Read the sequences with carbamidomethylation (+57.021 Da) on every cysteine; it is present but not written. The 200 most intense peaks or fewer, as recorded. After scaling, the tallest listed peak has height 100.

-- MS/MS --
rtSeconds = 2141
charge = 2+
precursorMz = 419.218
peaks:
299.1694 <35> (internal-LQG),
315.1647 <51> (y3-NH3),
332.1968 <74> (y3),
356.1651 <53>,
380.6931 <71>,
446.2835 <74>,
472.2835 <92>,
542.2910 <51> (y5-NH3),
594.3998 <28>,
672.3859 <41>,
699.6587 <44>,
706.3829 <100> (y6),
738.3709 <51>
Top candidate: MFNLQGK
Estimated confidence: 85%
Elemental formula: C37H60N10O10S
Monoisotopic mass: 836.4215 Da
Explained intensity: 41%
Bonds covered: 2 of 6
Neutral mass: 836.421 Da
Stretches of unproven order: F2-L4, Q5-K7

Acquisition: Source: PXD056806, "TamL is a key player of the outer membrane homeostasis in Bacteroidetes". organism=Flavobacterium johnsoniae. Sample details: medium: CYE medium. The proteins were cleaved with trypsin. The experiment used timsTOF Pro as its mass spectrometer.